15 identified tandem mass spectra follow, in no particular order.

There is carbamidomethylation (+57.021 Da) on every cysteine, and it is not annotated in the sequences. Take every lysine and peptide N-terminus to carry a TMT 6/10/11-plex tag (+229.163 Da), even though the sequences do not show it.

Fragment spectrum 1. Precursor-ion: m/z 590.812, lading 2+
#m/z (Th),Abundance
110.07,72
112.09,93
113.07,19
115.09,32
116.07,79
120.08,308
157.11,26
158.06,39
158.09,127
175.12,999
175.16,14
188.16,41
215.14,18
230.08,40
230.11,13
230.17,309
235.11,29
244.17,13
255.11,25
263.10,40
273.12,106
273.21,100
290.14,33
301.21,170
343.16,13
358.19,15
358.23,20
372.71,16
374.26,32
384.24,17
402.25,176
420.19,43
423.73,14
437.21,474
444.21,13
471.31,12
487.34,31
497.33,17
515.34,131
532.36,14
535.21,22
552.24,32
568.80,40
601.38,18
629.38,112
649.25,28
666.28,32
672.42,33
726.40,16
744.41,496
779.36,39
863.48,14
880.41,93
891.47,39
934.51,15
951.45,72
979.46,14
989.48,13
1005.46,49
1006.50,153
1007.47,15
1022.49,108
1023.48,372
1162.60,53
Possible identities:
1) ATLNDFDR, firm, 99%
Theoretical neutral mass: 1179.6087 Da | Explained intensity: 79% | Precursor neutral mass: 1179.609 Da
Fragment annotation: 112.09: imm. R-NH3, 120.08: imm. F, 157.11: y1-H2O, 158.09: y1-NH3, 175.12: y1, 215.14: int. TL, 230.08: int. ND, 230.17: intact tag, 235.11: int. DF-CO, 263.10: int. DF, 273.12: y2-NH3, 273.21: a1, 290.14: y2, 301.21: b1, 343.16: int. LND, 374.26: a2, 384.24: b2-H2O, 402.25: b2, 420.19: y3-NH3, 437.21: y3, 444.21: int. TLND, 487.34: a3, 497.33: b3-H2O, 515.34: b3, 535.21: y4-NH3, 552.24: y4, 601.38: a4, 629.38: b4, 649.25: y5-NH3, 666.28: y5, 726.40: b5-H2O, 744.41: b5, 779.36: y6, 863.48: a6, 880.41: y7, 891.47: b6, 989.48: b7-NH3, 1006.50: b7

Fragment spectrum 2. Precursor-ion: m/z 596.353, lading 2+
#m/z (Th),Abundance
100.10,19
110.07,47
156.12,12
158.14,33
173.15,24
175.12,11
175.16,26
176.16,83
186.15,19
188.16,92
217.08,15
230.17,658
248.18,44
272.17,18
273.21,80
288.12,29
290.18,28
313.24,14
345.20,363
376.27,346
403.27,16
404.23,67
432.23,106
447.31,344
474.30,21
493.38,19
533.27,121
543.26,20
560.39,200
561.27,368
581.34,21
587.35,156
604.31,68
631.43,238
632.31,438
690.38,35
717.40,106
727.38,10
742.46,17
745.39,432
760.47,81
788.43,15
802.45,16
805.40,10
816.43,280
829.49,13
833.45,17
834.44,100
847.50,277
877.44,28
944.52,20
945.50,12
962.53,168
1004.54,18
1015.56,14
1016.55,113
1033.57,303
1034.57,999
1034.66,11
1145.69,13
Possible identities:
1) DSEALAK, firm, 99%
Theoretical neutral mass: 1190.6912 Da | Explained intensity: 66% | Precursor neutral mass: 1190.691 Da
Fragment annotation: 217.08: int. SE, 230.17: intact tag, 288.12: int. SEA, 345.20: b1, 376.27: y1, 404.23: a2, 432.23: b2, 447.31: y2, 533.27: a3, 543.26: b3-H2O, 560.39: y3, 561.27: b3, 587.35: precursor-H2O++, 604.31: a4, 631.43: y4, 632.31: b4, 717.40: a5, 727.38: b5-H2O, 742.46: y5-H2O, 745.39: b5, 760.47: y5, 788.43: a6, 816.43: b6, 829.49: y6-H2O, 847.50: y6

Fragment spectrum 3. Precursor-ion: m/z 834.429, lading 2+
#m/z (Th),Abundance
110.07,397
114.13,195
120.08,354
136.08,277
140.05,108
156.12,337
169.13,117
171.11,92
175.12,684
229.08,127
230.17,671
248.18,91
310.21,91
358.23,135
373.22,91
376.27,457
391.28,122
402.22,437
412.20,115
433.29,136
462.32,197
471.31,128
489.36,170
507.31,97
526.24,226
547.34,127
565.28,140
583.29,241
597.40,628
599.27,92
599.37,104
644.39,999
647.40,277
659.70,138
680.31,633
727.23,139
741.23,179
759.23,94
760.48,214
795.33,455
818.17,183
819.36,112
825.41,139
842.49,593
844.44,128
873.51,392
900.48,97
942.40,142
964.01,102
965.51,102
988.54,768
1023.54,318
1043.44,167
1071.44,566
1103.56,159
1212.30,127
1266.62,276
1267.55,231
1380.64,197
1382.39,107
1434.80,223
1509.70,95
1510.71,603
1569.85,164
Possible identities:
1) GDYDDFEPVLLR, firm, 99%
Theoretical neutral mass: 1666.8405 Da | Explained intensity: 45% | Precursor neutral mass: 1666.843 Da
Fragment annotation: 120.08: imm. F, 136.08: imm. Y, 175.12: y1, 230.17: intact tag, 310.21: int. PVL, 402.22: b2, 565.28: b3, 597.40: y5, 680.31: b4, 795.33: b5, 825.41: precursor-H2O++, 873.51: y7, 942.40: b6, 988.54: y8, 1043.44: a7, 1071.44: b7, 1103.56: y9, 1266.62: y10, 1267.55: b9, 1380.64: b10

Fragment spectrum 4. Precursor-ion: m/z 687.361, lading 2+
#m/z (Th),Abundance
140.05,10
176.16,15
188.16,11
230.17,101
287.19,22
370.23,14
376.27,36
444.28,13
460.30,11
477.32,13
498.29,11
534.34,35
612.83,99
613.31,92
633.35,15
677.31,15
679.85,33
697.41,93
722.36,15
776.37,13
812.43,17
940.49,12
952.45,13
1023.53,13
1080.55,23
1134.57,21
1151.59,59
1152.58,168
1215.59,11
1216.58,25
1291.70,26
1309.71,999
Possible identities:
1) GM[Oxidation]QDYGTK, good, 90%
Theoretical neutral mass: 1372.7062 Da | Explained intensity: 24% | Precursor neutral mass: 1372.707 Da
Fragment annotation: 230.17: intact tag, 287.19: b1, 370.23: b2-CH4SO, 376.27: y1, 460.30: y2-NH3, 477.32: y2, 498.29: b3-CH4SO, 534.34: y3, 613.31: b4-CH4SO, 677.31: b4, 697.41: y4, 776.37: b5-CH4SO, 812.43: y5, 940.49: y6, 1023.53: y7-CH4SO

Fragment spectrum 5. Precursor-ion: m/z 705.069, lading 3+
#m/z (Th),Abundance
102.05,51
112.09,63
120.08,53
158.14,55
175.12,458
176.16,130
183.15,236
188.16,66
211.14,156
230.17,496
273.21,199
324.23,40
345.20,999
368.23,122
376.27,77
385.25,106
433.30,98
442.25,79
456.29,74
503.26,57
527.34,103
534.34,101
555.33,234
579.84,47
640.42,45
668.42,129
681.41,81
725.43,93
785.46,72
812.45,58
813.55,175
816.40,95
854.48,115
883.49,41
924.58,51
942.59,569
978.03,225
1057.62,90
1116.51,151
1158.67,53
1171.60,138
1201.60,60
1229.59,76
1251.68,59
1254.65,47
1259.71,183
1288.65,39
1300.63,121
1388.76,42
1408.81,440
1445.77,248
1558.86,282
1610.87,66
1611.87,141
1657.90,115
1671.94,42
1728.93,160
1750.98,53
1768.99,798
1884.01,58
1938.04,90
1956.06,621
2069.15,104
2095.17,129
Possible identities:
1) DPILGETTDEKAPLR, firm, 99%
Theoretical neutral mass: 2112.1832 Da | Explained intensity: 65% | Precursor neutral mass: 2112.185 Da
Fragment annotation: 102.05: imm. E, 112.09: imm. R-NH3, 175.12: y1, 183.15: int. PI-CO, 211.14: int. PI, 230.17: intact tag, 324.23: int. PIL, 345.20: b1, 368.23: y3-NH3, 385.25: y3, 442.25: b2, 456.29: y4, 527.34: a3, 555.33: b3, 579.84: y8++, 640.42: a4, 668.42: b4, 725.43: b5, 813.55: y5, 854.48: b6, 924.58: y6-H2O, 942.59: y6, 1057.62: y7, 1158.67: y8, 1171.60: b9, 1259.71: y9, 1388.76: y10, 1445.77: y11, 1558.86: y12, 1657.90: b11, 1671.94: y13, 1728.93: b12, 1750.98: y14-H2O, 1768.99: y14

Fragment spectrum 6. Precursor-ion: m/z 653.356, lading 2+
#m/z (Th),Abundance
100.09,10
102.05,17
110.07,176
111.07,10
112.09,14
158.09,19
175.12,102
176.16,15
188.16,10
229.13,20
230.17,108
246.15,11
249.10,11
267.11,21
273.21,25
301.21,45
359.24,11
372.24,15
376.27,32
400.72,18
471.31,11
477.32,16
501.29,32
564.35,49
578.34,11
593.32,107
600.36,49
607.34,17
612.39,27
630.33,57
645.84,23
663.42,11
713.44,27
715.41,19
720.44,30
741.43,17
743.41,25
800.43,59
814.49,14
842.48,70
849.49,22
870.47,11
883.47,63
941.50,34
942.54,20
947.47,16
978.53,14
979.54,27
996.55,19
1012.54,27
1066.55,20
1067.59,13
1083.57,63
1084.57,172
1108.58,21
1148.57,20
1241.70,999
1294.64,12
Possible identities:
1) AAEEIGM[Oxidation]IAR, good, 90%
Theoretical neutral mass: 1304.6961 Da | Explained intensity: 26% | Precursor neutral mass: 1304.697 Da
Fragment annotation: 102.05: imm. E, 112.09: imm. R-NH3, 158.09: y1-NH3, 175.12: y1, 229.13: y2-NH3, 230.17: intact tag, 246.15: y2, 273.21: a1, 301.21: b1, 359.24: y3, 372.24: b2, 501.29: b3, 630.33: b4, 715.41: a5, 741.43: y7-CH4SO, 743.41: b5, 800.43: b6, 870.47: y8-CH4SO, 883.47: b7-CH4SO, 941.50: y9-CH4SO, 947.47: b7, 996.55: b8-CH4SO, 1067.59: b9-CH4SO

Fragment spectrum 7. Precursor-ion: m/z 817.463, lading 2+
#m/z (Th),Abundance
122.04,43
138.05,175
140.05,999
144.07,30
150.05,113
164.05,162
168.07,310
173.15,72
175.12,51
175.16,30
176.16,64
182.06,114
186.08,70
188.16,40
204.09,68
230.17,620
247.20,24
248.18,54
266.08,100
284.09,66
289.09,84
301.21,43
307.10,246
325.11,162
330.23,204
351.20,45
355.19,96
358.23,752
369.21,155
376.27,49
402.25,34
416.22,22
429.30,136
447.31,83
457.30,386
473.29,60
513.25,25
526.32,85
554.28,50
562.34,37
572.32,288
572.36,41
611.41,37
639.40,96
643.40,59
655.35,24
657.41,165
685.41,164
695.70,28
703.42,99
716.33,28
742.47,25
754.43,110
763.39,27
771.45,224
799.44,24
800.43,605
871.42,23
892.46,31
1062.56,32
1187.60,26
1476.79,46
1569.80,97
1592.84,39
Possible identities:
1) ATAVAVQSDDAK, good, 90%
Theoretical neutral mass: 1632.9088 Da | Explained intensity: 15% | Precursor neutral mass: 1632.911 Da
Fragment annotation: 230.17: intact tag, 301.21: b1, 376.27: y1, 402.25: b2, 429.30: y2-H2O, 447.31: y2, 473.29: b3, 562.34: y3, 572.36: b4, 643.40: b5, 742.47: b6, 892.46: y6, 1062.56: y8, 1187.60: b10

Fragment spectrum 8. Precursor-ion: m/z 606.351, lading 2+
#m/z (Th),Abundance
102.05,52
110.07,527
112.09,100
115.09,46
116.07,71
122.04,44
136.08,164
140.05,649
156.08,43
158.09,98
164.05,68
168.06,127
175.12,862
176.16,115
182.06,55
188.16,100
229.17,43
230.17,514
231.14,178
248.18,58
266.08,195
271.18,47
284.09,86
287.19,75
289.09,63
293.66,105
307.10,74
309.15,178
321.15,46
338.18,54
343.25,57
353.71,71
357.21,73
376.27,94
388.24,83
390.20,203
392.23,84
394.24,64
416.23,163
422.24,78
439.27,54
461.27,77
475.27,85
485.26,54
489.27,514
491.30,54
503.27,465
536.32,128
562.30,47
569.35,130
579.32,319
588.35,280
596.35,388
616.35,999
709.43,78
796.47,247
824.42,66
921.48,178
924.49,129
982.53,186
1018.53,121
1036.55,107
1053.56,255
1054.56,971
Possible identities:
1) GESLPPNLR, firm, 99%
Theoretical neutral mass: 1210.6873 Da | Explained intensity: 45% | Precursor neutral mass: 1210.687 Da
Fragment annotation: 102.05: imm. E, 112.09: imm. R-NH3, 158.09: y1-NH3, 175.12: y1, 230.17: intact tag, 271.18: y2-NH3, 287.19: b1, 309.15: int. PPN, 388.24: a2, 416.23: b2, 422.24: int. LPPN, 475.27: a3, 485.26: b3-H2O, 503.27: b3, 579.32: y5-NH3, 588.35: a4, 596.35: y5, 616.35: b4, 709.43: y6, 796.47: y7, 924.49: b7

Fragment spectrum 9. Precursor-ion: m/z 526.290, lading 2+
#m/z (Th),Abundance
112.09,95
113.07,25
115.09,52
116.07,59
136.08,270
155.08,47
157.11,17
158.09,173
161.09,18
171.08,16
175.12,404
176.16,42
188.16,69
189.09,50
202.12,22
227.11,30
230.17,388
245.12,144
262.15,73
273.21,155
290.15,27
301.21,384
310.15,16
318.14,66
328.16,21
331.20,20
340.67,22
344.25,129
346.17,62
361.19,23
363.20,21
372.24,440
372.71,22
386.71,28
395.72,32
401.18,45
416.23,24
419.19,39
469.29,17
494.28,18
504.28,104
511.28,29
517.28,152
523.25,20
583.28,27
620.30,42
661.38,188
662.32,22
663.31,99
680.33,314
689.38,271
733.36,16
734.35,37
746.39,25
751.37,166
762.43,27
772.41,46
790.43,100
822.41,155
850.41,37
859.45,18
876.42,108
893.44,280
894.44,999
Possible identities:
1) AAPGYTSR, firm, 99%
Theoretical neutral mass: 1050.5661 Da | Explained intensity: 66% | Precursor neutral mass: 1050.565 Da
Fragment annotation: 112.09: imm. R-NH3, 136.08: imm. Y, 155.08: int. PG, 157.11: y1-H2O, 158.09: y1-NH3, 161.09: int. TS-CO, 171.08: int. TS-H2O, 175.12: y1, 189.09: int. TS, 230.17: intact tag, 245.12: y2-NH3, 262.15: y2, 273.21: a1, 301.21: b1, 318.14: int. PGY, 340.67: y6++, 344.25: a2, 346.17: y3-NH3, 363.20: y3, 372.24: b2, 419.19: int. PGYT, 469.29: b3, 517.28: precursor-H2O++, 583.28: y5, 661.38: a5, 662.32: y6-H2O, 663.31: y6-NH3, 680.33: y6, 689.38: b5, 733.36: y7-H2O, 734.35: y7-NH3, 751.37: y7, 762.43: a6, 772.41: b6-H2O, 790.43: b6, 859.45: b7-H2O

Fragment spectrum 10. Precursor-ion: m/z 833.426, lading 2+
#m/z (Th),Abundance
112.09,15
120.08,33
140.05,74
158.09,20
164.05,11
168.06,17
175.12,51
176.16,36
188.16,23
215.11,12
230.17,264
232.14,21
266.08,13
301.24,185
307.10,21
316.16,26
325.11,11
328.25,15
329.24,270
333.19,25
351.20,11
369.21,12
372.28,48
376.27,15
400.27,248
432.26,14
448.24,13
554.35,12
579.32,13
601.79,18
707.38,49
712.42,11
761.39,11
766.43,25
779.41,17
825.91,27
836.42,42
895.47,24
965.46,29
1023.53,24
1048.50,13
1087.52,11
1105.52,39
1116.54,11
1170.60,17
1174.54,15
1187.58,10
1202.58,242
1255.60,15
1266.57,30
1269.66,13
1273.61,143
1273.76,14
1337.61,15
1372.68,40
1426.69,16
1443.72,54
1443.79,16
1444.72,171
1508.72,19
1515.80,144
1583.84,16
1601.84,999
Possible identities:
1) VAPGM[Oxidation]EEQFVTGR, firm, 99%
Theoretical neutral mass: 1664.8395 Da | Explained intensity: 51% | Precursor neutral mass: 1664.837 Da
Fragment annotation: 112.09: imm. R-NH3, 120.08: imm. F, 158.09: y1-NH3, 175.12: y1, 215.11: y2-NH3, 230.17: intact tag, 232.14: y2, 301.24: a1, 316.16: y3-NH3, 329.24: b1, 333.19: y3, 372.28: a2, 400.27: b2, 432.26: y4, 554.35: b4, 579.32: y5, 707.38: y6, 766.43: b6-CH4SO, 836.42: y7, 895.47: b7-CH4SO, 965.46: y8, 1023.53: b8-CH4SO, 1048.50: y9-CH4SO, 1087.52: b8, 1105.52: y10-CH4SO, 1170.60: b9-CH4SO, 1202.58: y11-CH4SO, 1266.57: y11, 1269.66: b10-CH4SO, 1273.61: y12-CH4SO, 1337.61: y12

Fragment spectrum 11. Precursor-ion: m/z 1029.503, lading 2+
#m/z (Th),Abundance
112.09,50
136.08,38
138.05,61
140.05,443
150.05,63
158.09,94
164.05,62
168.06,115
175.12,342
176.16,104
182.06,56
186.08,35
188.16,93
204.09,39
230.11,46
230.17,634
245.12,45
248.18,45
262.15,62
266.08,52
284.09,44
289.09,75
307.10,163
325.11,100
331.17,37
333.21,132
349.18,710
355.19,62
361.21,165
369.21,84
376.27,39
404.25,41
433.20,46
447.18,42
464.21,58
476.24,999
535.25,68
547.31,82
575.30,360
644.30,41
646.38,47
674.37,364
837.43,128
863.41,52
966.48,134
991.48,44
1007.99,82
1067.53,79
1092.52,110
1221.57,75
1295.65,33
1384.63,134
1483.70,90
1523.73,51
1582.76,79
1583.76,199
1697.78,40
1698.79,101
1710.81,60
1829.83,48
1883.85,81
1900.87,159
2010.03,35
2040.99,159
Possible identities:
1) MDVVYETQTNIADSSR, firm, 99%
Theoretical neutral mass: 2056.9938 Da | Explained intensity: 65% | Precursor neutral mass: 2056.991 Da
Fragment annotation: 112.09: imm. R-NH3, 136.08: imm. Y, 158.09: y1-NH3, 175.12: y1, 230.11: int. TQ, 230.17: intact tag, 245.12: y2-NH3, 262.15: y2, 331.17: y3-H2O, 333.21: a1, 349.18: y3, 361.21: b1, 447.18: y4-NH3, 464.21: y4, 476.24: b2, 535.25: y5, 547.31: a3, 575.30: b3, 646.38: a4, 674.37: b4, 837.43: b5, 863.41: y8, 966.48: b6, 991.48: y9, 1067.53: b7, 1092.52: y10, 1221.57: y11, 1384.63: y12, 1483.70: y13, 1582.76: y14, 1697.78: y15

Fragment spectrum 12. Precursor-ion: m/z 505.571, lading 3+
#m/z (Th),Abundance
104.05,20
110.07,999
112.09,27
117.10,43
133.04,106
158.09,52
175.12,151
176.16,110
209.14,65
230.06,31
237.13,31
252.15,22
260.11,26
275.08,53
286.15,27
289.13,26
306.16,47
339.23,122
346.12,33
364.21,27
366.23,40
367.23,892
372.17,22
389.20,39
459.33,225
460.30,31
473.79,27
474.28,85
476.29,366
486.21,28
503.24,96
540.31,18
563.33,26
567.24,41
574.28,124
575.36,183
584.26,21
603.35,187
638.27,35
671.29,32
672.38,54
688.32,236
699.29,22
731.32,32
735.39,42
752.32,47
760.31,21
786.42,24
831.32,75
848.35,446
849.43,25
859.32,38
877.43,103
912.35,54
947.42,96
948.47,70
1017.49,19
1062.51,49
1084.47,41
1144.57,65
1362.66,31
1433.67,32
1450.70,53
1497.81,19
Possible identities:
1) HHVCNANM[Oxidation]MR, firm, 98%
Theoretical neutral mass: 1513.6903 Da | Explained intensity: 78% | Precursor neutral mass: 1513.691 Da
Fragment annotation: 104.05: imm. M, 110.07: imm. H, 112.09: imm. R-NH3, 133.04: imm. C(cam), 158.09: y1-NH3, 175.12: y1, 209.14: int. HV-CO, 237.13: int. HV, 260.11: int. VC, 275.08: int. CN, 289.13: y2-NH3, 306.16: y2, 339.23: a1, 346.12: int. CNA, 367.23: b1, 389.20: y3-CH4SO, 476.29: a2, 503.24: y4-CH4SO, 567.24: y4, 574.28: y5-CH4SO, 575.36: a3, 603.35: b3, 638.27: y5, 688.32: y6-CH4SO, 752.32: y6, 848.35: y7-CH4SO, 849.43: a5, 877.43: b5, 912.35: y7, 947.42: y8-CH4SO, 948.47: b6, 1062.51: b7, 1084.47: y9-CH4SO

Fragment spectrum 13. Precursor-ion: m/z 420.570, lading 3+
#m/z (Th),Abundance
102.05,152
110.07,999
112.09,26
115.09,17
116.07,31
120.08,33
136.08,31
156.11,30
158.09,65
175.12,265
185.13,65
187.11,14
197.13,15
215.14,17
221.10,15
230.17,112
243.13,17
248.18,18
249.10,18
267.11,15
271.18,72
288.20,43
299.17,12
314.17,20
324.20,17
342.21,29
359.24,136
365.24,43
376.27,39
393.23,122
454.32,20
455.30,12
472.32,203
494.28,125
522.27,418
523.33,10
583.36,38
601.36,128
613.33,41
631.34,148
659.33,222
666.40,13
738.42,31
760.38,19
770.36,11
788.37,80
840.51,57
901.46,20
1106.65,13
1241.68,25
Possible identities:
1) YEHELALR, firm, 99%
Theoretical neutral mass: 1258.6873 Da | Explained intensity: 90% | Precursor neutral mass: 1258.688 Da
Fragment annotation: 102.05: imm. E, 110.07: imm. H, 112.09: imm. R-NH3, 136.08: imm. Y, 158.09: y1-NH3, 175.12: y1, 185.13: int. LA, 215.14: int. EL-CO, 230.17: intact tag, 243.13: int. EL, 249.10: int. EH-H2O, 267.11: int. EH, 271.18: y2-NH3, 288.20: y2, 314.17: int. ELA, 342.21: y3-NH3, 359.24: y3, 365.24: a1, 393.23: b1, 455.30: y4-NH3, 472.32: y4, 494.28: a2, 522.27: b2, 583.36: y5-H2O, 601.36: y5, 631.34: a3, 659.33: b3, 738.42: y6, 760.38: a4, 770.36: b4-H2O, 788.37: b4, 901.46: b5

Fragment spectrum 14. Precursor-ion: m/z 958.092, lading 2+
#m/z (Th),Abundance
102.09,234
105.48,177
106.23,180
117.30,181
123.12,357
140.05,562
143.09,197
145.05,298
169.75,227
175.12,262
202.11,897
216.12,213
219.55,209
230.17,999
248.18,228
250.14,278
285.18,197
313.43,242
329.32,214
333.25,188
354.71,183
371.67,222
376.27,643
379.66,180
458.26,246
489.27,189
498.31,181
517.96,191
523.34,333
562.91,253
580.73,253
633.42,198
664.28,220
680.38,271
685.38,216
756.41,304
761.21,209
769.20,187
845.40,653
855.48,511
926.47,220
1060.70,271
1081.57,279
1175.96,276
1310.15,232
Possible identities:
1) NNINAVPTLLLFK, firm, 99%
Theoretical neutral mass: 1914.1708 Da | Explained intensity: 27% | Precursor neutral mass: 1914.169 Da
Fragment annotation: 230.17: intact tag, 376.27: y1, 458.26: b2, 523.34: y2, 685.38: b4, 756.41: b5, 855.48: b6, 1060.70: y7

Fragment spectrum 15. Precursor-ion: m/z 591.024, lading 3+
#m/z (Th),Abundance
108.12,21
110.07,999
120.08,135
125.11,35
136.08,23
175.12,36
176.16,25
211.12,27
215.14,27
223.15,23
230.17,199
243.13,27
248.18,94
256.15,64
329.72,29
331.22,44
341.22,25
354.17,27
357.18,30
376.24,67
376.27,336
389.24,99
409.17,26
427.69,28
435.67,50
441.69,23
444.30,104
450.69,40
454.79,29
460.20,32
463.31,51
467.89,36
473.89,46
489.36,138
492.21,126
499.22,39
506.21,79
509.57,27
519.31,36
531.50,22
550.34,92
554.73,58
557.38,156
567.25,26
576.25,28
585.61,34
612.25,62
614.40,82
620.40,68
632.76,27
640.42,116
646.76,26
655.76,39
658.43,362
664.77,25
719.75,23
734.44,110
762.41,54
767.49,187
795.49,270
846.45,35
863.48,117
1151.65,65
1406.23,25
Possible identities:
1) TIITHIENMIK, firm, 99%
Theoretical neutral mass: 1770.0479 Da | Explained intensity: 66% | Precursor neutral mass: 1770.050 Da
Fragment annotation: 110.07: imm. H, 215.14: int. IT, 230.17: intact tag, 243.13: int. IE, 331.22: b1, 357.18: int. IEN, 376.27: y1, 389.24: b5-H2O++, 444.30: b2, 454.79: b6++, 489.36: y2, 519.31: b7++, 557.38: b3, 620.40: y3, 640.42: b4-H2O, 658.43: b4, 734.44: y4, 767.49: a5, 795.49: b5, 846.45: y5-NH3, 863.48: y5, 1151.65: b8

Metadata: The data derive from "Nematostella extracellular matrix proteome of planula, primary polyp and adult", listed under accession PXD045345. Sample: Nematostella vectensis. Proteolytic enzyme: trypsin. Analysis was carried out on Q Exactive.